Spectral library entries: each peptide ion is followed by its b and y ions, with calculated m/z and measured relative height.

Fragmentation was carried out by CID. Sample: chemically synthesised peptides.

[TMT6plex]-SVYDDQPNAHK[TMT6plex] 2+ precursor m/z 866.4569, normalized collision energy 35
317.202,4 b1
376.276,25 y1
416.271,15 b2
462.267,2 y6++
513.335,8 y2
577.294,2 y8++
579.334,11 b3
584.372,4 y3
658.825,2 y9++
678.823,4 b10++
694.361,45 b4
698.415,4 y4
708.359,4 y10++
795.467,32 y5
809.388,100 b5
923.526,11 y6
937.446,19 b6
1038.553,28 y7
1148.542,6 b8
1153.580,2 y8
1219.579,9 b9
1316.643,6 y9
1356.638,11 b10
1415.712,4 y10

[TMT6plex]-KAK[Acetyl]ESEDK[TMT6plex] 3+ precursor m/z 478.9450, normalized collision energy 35
188.642,4 y1++
246.155,1 y2++
300.208,23 b3++
310.676,3 y3++
354.192,9 y4++
358.265,5 b1
364.729,24 b4++
376.276,61 y1
408.245,9 b5++
418.714,4 y5++
429.302,16 b2
472.766,100 b6++
491.303,43 y2
503.766,2 y6++
530.280,26 b7++
539.285,3 y7++
599.408,6 b3
620.345,15 y3
707.377,16 y4
728.450,6 b4
815.482,1 b5
836.420,4 y5

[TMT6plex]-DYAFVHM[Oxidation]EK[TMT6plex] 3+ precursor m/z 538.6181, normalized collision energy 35
326.681,6 y3++
345.197,6 b1
376.276,23 y1
395.210,2 y4++
444.744,7 y5++
505.318,50 y2
555.268,35 b7++
579.298,11 b3
619.789,11 b8++
635.329,10 y8++
652.354,58 y3
726.366,43 b4
789.413,9 y4
825.434,100 b5
962.493,4 b6

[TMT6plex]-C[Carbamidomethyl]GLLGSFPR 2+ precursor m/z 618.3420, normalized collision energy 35
175.119,3 y1
272.172,22 y2
390.201,41 b1
395.235,3 y7++
419.240,16 y3
423.745,2 y8++
447.222,24 b2
506.272,13 y4
560.306,74 b3
563.294,46 y5
673.390,50 b4
676.378,51 y6
730.412,36 b5
789.462,27 y7
817.444,77 b6
846.483,93 y8
964.512,100 b7
1061.565,13 b8